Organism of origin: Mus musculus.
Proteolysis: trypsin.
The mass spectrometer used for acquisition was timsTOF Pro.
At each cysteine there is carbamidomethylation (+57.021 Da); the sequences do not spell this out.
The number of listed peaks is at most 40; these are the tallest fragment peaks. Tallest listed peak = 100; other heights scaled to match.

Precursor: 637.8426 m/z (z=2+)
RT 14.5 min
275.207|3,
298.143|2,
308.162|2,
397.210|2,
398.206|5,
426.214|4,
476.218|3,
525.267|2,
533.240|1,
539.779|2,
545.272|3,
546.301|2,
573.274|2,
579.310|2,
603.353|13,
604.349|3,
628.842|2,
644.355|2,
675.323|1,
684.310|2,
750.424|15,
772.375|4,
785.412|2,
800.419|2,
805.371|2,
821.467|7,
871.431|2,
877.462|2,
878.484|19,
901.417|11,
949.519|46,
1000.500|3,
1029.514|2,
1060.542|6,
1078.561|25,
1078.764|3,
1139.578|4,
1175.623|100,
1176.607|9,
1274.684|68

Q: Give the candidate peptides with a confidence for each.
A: VPEAGAFGAAEKK
Certainty: secure

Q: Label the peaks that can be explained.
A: 275.207 [y2], 603.353 [y6], 750.424 [y7], 821.467 [y8], 878.484 [y9], 949.519 [y10], 1078.561 [y11], 539.779 [y11(2+)], 1175.623 [y12], 397.210 [b4], 525.267 [b6], 871.431 [b10], 1000.500 [b11], 1060.542 [y11-H2O], 579.310 [y12-H2O(2+)], 308.162 [b3-H2O], 628.842 [parent-H2O(2+)], 1274.684 [parent], 298.143 [internal PEA], 573.274 [internal PEAGAF]